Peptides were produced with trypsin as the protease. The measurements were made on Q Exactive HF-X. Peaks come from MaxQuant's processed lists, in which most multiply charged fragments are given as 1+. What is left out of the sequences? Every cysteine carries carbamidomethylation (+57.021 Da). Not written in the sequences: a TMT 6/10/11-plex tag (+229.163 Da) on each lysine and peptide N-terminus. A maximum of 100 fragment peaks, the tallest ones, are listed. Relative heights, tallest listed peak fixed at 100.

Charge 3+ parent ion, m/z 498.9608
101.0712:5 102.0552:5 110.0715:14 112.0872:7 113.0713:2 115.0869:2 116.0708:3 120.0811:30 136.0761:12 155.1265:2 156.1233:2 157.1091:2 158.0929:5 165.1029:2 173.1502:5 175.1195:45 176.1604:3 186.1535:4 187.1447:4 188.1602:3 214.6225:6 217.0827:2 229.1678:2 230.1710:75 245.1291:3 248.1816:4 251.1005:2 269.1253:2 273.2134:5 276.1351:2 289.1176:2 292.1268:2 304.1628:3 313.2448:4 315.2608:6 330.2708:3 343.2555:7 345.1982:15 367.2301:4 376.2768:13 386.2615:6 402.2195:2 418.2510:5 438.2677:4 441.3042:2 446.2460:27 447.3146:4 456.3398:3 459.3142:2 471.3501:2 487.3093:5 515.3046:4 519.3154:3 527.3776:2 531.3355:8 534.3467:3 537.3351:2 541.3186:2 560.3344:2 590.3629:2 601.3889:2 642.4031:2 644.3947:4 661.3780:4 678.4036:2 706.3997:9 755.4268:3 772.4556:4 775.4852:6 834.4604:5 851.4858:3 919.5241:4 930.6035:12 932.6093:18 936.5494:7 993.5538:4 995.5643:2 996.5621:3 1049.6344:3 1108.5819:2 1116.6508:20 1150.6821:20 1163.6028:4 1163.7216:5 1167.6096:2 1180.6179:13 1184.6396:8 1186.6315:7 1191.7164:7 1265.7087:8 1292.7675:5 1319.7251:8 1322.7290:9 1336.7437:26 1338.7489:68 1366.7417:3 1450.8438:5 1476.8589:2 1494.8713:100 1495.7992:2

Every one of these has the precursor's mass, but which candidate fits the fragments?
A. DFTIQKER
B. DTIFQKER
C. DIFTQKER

B.

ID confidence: very strong, 99%
Fragment ions:
ion	m/z
immonium Q	101.0712
immonium E	102.0552
immonium R-NH3	112.0872
immonium F	120.0811
y1-H2O	157.1091
y1-NH3	158.0929
y1	175.1195
intact tag	230.1710
y2	304.1628
b1	345.1982
a2	418.2510
b2	446.2460
a3	531.3355
b3-H2O	541.3186
y3-NH3	644.3947
a4	678.4036
b4	706.3997
y4-NH3	772.4556
b5	834.4604
y5-NH3	919.5241
y5	936.5494
y6	1049.6344
y7	1150.6821
a6	1163.7216
b6	1191.7164
p	1494.8713